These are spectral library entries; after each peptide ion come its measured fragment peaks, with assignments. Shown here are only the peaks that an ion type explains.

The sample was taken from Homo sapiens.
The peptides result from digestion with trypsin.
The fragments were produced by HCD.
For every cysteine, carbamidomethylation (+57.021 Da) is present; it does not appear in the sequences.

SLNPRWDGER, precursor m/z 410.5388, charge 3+
86.097 = 90 (imm. L/I); 87.055 = 23 (imm. N); 102.055 = 4 (imm. E);
112.087 = 6 (imm. R-NH3); 173.128 = 100 (a(2)); 175.118 = 38 (y(1));
201.122 = 18 (b(2)); 361.181 = 30 (y(3)); 449.710 = 14 (y(7)-NH3^2+);
458.224 = 51 (y(7)^2+); 506.729 = 14 (y(8)-NH3^2+); 515.245 = 56 (y(8)^2+);
662.283 = 14 (y(5))
Probability: 99%

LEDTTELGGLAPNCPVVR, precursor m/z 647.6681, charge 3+
102.056 = 6 (imm. E); 133.044 = 4 (imm. C(cam)); 143.119 = 14 (internal LG-CO);
169.098 = 4 (internal AP); 169.134 = 4 (internal PV-CO); 171.114 = 8 (internal LG);
175.120 = 15 (y(1)); 197.130 = 7 (internal PV); 212.105 = 14 (internal PN);
215.141 = 11 (a(2)); 228.136 = 8 (internal LGG); 243.136 = 10 (b(2));
299.173 = 5 (internal GGLA); 358.162 = 4 (b(3)); 372.134 = 7 (internal PNC);
412.710 = 5 (y(7)-NH3^2+); 421.224 = 49 (y(7)^2+); 456.744 = 7 (y(8)^2+);
470.313 = 26 (y(4)); 542.251 = 5 (b(5)-H2O); 630.344 = 15 (y(5));
744.389 = 16 (y(6)); 824.414 = 7 (y(7)-NH3); 841.441 = 100 (y(7));
898.421 = 10 (b(9)-H2O); 912.479 = 15 (y(8)); 916.431 = 14 (b(9))
Probability: 99%

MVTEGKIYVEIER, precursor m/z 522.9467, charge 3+
136.077 = 33 (imm. Y); 175.120 = 52 (y(1)); 203.122 = 100 (a(2));
231.118 = 18 (b(2)); 304.163 = 6 (y(2)); 417.248 = 22 (y(3));
546.291 = 35 (y(4)); 645.360 = 30 (y(5)); 668.867 = 6 (y(11)^2+);
808.423 = 97 (y(6)); 921.505 = 65 (y(7)); 1106.632 = 8 (y(9))
Probability: 99%